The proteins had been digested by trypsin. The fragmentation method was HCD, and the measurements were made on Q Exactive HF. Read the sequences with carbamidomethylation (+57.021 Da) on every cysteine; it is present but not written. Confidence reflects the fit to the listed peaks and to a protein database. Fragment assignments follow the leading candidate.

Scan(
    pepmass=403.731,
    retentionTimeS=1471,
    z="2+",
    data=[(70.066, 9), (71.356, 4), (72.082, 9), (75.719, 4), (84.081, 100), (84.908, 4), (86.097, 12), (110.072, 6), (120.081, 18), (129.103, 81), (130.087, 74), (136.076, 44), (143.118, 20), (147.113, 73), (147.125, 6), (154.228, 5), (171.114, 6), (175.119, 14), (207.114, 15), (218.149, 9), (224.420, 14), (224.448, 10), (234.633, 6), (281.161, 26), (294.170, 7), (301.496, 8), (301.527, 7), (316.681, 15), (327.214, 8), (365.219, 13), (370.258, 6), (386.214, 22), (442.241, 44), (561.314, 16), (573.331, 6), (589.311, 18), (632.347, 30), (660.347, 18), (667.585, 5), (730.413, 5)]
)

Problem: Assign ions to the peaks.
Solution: 147.113 y1, 218.149 y2, 365.219 y3, 171.114 b2, 327.214 b3, 442.241 b4, 589.311 b5, 660.347 b6, 129.103 y1-H2O, 130.087 y1-NH3, 143.118 a2, 561.314 a5, 84.081 imm(K-NH3), 86.097 imm(L/I), 120.081 imm(F)

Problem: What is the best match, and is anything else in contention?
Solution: {"GLRDFAK": 0.99}

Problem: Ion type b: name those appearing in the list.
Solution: b2, b3, b4, b5 and b6.